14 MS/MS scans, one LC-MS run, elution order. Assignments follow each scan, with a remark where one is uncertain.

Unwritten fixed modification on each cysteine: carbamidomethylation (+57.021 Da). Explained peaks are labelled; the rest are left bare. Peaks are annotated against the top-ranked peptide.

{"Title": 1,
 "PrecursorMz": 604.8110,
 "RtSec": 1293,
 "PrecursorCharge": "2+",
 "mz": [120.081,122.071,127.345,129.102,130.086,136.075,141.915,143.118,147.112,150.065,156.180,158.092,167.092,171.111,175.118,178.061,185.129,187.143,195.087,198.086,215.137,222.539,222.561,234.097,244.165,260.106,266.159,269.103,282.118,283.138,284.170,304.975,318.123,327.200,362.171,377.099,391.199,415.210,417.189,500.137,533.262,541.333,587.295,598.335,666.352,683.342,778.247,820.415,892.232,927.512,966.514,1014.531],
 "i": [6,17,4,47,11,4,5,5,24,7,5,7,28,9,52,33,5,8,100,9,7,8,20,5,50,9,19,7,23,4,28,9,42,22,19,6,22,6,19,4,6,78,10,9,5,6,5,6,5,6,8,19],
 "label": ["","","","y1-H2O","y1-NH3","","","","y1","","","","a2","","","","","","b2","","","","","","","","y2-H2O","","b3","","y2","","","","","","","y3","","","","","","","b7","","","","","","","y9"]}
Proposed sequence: GHSSALLQMHK
Match probability: 99%
Alternative assignments: none
Cleavages seen: 6 of 10

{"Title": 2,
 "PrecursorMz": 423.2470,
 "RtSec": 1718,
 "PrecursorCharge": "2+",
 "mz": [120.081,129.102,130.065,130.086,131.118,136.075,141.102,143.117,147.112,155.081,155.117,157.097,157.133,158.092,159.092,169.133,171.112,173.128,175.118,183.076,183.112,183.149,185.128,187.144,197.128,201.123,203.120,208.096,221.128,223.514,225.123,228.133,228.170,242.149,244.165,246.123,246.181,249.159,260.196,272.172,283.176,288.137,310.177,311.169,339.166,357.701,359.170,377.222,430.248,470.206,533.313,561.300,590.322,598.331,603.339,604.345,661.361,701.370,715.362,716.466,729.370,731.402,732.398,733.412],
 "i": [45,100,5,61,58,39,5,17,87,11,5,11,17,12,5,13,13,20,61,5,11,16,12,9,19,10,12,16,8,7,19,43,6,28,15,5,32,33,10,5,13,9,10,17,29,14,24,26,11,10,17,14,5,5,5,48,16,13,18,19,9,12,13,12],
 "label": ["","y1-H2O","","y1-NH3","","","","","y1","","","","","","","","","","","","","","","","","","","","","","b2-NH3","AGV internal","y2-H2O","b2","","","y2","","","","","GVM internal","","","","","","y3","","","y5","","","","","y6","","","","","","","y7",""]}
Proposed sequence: LQAGVMVK
Match probability: 99%
Alternative assignments: none
Cleavages seen: 6 of 7

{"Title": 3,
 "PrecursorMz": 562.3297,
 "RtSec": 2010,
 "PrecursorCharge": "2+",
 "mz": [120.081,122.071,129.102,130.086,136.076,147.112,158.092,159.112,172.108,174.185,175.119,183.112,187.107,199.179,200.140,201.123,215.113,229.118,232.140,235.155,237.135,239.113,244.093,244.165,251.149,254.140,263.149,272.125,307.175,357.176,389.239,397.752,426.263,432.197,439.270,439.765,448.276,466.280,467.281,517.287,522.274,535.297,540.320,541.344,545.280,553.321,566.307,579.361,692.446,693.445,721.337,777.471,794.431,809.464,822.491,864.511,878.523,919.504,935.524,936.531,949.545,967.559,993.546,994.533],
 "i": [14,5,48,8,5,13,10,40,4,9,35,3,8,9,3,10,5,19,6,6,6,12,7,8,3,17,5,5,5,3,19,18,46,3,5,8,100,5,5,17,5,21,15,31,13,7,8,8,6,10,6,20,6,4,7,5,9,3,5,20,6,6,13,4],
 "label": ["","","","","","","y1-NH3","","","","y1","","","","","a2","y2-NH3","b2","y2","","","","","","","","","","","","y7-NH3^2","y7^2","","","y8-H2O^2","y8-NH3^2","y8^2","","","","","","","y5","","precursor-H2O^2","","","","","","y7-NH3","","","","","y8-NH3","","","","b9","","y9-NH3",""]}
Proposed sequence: IDTPRPLVGR
Match probability: 98%
Alternative assignments: none
Cleavages seen: 5 of 9

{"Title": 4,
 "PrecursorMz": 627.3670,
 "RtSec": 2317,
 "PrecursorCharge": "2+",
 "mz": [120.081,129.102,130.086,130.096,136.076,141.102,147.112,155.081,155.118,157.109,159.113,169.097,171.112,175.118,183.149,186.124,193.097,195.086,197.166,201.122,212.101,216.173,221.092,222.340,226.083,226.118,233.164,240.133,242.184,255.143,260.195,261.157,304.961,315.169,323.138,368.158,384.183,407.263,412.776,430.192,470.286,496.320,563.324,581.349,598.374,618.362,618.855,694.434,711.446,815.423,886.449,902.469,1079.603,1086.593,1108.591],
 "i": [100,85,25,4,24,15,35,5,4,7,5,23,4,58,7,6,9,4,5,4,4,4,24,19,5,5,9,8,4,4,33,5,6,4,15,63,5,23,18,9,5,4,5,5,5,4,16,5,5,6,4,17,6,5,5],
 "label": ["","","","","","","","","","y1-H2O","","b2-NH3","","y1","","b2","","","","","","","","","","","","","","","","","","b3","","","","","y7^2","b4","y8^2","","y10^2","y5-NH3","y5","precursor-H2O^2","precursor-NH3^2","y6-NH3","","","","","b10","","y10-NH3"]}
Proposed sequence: KGEDILGPLRR
Match probability: 99%
Alternative assignments: none
Cleavages seen: 6 of 10

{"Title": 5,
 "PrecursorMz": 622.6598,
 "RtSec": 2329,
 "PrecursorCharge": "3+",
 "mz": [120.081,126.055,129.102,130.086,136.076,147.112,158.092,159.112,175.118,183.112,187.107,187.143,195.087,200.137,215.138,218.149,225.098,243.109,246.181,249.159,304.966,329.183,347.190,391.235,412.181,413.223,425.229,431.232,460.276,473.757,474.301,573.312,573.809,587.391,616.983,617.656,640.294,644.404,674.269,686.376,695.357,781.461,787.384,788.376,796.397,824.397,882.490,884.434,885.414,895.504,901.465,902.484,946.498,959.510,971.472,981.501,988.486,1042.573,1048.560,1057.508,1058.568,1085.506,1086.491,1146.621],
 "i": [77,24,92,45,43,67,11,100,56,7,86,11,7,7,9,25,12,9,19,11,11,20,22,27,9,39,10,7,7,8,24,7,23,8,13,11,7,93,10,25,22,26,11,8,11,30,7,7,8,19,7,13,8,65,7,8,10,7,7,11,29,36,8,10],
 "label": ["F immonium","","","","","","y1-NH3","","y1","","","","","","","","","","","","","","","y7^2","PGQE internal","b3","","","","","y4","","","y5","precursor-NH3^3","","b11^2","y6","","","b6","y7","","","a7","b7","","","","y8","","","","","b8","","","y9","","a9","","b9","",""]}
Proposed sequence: RQQPGQEFNHGLVLSR
Match probability: 99%
Alternative assignments: none
Cleavages seen: 9 of 15

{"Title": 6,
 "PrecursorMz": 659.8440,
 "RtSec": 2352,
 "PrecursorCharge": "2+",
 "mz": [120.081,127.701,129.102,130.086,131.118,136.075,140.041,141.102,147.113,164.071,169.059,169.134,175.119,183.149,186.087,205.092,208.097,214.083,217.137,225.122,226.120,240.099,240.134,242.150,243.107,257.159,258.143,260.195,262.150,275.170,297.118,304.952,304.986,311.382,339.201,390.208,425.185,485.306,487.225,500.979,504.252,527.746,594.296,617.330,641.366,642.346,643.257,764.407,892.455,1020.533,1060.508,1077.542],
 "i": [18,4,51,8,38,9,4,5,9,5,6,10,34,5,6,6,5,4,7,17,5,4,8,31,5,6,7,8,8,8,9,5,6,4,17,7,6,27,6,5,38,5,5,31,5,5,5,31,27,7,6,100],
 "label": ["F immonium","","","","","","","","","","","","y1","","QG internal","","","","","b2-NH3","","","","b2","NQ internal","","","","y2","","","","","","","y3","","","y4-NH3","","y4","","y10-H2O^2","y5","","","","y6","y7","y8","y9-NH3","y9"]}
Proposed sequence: LQGQQFLNQSR
Match probability: 99%
Alternative assignments: none
Cleavages seen: 9 of 10

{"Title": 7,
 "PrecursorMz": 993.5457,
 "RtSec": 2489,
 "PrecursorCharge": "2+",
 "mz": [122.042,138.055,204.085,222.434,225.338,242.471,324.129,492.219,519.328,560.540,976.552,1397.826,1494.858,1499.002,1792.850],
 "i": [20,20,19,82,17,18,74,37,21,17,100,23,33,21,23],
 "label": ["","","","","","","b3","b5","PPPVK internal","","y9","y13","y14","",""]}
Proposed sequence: EGHPAPPPVKPPPSPVNIR
Match probability: 60%
Alternative assignments: none

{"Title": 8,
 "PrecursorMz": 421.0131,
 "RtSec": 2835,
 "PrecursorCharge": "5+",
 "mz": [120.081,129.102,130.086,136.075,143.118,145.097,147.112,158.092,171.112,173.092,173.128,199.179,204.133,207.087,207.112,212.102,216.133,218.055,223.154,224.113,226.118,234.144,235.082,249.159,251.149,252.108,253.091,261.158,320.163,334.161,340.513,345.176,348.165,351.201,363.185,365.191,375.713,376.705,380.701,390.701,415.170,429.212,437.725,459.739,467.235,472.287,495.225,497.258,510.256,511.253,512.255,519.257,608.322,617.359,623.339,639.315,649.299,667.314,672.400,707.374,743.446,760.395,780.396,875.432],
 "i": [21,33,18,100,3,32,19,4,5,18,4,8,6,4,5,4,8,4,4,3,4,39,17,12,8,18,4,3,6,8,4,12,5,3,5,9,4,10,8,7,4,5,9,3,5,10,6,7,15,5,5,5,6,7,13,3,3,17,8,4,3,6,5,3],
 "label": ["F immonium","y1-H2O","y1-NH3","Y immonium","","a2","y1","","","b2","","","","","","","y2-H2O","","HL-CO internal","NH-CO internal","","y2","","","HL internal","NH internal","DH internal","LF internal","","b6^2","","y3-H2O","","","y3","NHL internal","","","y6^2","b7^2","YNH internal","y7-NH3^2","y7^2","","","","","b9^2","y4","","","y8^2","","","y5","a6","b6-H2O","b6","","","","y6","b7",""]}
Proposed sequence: TANKDHLVNAYNHLFESK
Match probability: 99%
Alternative assignments: none
Cleavages seen: 12 of 17

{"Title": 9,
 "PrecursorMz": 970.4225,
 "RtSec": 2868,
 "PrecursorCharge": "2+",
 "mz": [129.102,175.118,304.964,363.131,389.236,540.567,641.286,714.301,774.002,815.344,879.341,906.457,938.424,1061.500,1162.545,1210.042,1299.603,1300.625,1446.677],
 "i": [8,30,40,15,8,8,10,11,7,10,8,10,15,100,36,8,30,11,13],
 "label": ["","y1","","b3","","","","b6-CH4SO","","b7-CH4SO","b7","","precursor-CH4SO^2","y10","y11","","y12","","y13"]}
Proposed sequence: SM(ox)QMFHTPVTSAMQGDR
Match probability: 85%
Alternative assignments: none
Cleavages seen: 6 of 16

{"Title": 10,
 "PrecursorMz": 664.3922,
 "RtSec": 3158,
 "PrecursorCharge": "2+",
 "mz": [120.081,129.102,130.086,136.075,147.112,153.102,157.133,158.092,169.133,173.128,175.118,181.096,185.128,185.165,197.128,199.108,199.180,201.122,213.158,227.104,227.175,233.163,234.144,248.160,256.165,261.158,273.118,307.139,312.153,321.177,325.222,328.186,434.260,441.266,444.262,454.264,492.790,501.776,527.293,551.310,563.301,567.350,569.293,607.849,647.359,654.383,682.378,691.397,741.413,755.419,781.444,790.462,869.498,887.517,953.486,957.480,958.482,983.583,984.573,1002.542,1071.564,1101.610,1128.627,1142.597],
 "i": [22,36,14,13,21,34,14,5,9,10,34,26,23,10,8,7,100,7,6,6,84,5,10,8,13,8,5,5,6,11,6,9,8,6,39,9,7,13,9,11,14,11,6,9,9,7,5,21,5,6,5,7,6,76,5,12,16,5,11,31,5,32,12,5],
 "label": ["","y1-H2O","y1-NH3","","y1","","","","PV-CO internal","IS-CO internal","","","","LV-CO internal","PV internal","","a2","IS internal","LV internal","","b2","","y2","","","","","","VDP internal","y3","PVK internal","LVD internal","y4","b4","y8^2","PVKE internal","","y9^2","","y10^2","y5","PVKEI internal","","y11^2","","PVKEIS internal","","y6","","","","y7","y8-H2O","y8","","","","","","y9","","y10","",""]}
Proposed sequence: LLVDPVKEISSK
Match probability: 99%
Alternative assignments: none
Cleavages seen: 11 of 11

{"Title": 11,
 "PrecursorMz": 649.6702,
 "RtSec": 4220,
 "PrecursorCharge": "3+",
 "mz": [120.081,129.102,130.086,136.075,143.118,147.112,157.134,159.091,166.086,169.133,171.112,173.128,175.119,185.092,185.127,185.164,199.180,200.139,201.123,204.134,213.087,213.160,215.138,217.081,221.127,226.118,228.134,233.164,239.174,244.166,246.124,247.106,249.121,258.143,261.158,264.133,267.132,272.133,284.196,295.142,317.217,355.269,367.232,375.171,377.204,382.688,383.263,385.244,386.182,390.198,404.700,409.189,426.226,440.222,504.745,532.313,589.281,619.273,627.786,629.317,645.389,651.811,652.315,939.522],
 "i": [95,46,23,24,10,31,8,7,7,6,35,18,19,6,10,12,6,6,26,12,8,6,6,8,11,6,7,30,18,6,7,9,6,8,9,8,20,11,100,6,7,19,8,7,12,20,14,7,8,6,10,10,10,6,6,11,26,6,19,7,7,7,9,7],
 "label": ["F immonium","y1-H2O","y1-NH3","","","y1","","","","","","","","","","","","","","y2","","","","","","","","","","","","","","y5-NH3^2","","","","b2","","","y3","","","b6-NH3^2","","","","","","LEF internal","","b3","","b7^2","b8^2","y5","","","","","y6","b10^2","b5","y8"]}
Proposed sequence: RDHKDNLEFFLTNLGK
Match probability: 99%
Alternative assignments: none
Cleavages seen: 10 of 15

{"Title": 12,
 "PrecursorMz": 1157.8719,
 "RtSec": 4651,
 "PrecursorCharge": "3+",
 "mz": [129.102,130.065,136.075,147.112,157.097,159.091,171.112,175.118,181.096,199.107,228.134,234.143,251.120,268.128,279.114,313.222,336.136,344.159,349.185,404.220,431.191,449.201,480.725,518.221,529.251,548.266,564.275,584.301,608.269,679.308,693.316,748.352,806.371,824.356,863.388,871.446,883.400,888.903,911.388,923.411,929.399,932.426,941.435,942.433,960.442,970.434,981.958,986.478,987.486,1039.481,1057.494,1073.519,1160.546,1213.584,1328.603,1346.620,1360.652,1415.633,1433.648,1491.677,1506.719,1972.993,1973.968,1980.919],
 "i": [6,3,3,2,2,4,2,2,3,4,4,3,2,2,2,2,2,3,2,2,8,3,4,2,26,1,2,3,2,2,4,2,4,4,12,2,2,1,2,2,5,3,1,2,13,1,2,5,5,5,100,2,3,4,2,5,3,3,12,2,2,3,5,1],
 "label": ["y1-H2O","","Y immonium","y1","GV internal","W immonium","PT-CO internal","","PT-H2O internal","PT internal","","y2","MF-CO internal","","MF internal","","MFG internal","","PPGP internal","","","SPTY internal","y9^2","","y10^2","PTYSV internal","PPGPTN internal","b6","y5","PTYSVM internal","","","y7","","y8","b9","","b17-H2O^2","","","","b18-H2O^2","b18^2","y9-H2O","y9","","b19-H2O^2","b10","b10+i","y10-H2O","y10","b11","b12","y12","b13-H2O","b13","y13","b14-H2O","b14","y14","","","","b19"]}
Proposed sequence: KVSGPDSSLDSSWSPTYSVMFGVPPGPTNEMSK
Match probability: 99%
Alternative assignments: none
Cleavages seen: 18 of 32

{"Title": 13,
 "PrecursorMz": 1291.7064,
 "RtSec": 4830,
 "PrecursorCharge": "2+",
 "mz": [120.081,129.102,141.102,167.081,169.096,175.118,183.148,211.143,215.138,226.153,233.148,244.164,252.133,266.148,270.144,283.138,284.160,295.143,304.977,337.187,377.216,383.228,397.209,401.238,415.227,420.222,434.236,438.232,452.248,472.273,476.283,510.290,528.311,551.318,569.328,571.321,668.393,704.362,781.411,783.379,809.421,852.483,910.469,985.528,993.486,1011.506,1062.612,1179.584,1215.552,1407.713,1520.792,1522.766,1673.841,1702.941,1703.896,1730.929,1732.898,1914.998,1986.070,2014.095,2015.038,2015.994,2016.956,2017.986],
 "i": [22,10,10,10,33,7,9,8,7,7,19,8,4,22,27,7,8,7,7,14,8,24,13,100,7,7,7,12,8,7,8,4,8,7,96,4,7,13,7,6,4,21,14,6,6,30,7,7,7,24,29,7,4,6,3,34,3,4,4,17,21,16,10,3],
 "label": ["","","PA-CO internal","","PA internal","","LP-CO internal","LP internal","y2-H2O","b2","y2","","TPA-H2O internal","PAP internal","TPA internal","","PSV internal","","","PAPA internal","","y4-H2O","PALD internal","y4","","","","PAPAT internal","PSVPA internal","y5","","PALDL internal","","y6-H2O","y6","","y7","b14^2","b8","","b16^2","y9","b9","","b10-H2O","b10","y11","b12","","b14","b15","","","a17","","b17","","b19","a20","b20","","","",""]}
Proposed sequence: KPSPTQAAETPALDLPLPSVPAPATL
Match probability: 99%
Alternative assignments: none
Cleavages seen: 14 of 25

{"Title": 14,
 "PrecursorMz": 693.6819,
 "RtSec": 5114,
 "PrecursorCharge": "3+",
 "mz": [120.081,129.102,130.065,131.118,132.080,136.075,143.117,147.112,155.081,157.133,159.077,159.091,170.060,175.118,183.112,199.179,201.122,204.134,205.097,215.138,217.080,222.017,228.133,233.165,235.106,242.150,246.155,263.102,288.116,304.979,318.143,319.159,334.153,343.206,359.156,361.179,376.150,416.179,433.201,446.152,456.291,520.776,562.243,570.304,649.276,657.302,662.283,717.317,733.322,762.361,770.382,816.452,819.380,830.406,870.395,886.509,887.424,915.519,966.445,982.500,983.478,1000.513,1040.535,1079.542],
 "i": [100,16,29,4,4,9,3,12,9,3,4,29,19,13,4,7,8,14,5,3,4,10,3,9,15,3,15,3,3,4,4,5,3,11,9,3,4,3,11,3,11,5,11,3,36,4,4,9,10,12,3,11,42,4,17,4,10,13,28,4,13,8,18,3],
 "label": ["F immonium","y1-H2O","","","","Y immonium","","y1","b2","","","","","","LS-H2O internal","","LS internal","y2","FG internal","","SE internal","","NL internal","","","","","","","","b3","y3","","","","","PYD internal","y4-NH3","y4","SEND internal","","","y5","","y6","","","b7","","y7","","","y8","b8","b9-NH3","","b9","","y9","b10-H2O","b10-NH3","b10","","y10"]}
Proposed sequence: GPYDVANLGLLFGLSENDGK
Match probability: 99%
Alternative assignments: none
Cleavages seen: 15 of 19

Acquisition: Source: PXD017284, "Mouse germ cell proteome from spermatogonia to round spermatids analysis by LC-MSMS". Sample: Mus musculus. The sample: material: male germ cells; fraction: fraction 4. For digestion, trypsin was used. Instrument used: Q Exactive HF. Fragmentation used: HCD.